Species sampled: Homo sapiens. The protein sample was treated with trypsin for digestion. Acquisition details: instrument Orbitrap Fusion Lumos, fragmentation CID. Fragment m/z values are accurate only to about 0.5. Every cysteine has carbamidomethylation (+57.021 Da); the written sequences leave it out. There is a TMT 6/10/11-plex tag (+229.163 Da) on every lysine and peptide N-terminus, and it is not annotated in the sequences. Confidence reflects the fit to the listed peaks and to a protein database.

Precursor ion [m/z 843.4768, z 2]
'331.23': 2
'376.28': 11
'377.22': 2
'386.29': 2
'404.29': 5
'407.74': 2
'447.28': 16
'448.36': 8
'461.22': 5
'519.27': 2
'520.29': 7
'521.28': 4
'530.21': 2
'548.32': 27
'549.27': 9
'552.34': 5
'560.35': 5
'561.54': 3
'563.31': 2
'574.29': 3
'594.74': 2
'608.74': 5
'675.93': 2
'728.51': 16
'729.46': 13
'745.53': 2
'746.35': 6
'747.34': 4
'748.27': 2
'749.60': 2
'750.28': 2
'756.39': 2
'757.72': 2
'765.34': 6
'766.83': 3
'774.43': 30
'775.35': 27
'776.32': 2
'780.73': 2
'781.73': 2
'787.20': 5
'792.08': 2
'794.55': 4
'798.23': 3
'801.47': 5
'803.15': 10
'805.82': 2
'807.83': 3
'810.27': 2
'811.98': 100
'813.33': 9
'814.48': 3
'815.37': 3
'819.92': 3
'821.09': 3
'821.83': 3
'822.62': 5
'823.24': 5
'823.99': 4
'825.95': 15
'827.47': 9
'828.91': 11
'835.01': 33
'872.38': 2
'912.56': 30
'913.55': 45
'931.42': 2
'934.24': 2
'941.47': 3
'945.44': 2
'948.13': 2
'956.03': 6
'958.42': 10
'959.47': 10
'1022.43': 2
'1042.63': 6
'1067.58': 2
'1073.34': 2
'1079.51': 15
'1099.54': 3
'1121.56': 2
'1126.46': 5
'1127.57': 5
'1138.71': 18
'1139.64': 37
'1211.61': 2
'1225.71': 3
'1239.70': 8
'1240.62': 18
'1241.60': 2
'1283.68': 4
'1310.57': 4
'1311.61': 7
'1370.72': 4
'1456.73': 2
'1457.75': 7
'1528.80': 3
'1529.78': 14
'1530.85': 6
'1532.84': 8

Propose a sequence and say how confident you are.
  SSGSPEPSPAIAK: 0.99

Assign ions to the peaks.
| m/z | ion |
|---|---|
| 912.56 | y7 |
| 774.43 | b6 |
| 548.32 | b4 |
| 1138.71 | y9 |
| 728.51 | y5 |
| 447.28 | y2 |
| 376.28 | y1 or a2 |
| 958.42 | b8 |
| 549.27 | b4 13C |
| 1239.70 | b11 |
| 520.29 | a4 |
| 746.35 | a6 |
| 560.35 | y3 |
| 461.22 | b3 |
| 404.29 | b2 |
| 1225.71 | y10 |
| 530.21 | b4-H2O |
| 386.29 | b2-H2O |
| 756.39 | b6-H2O |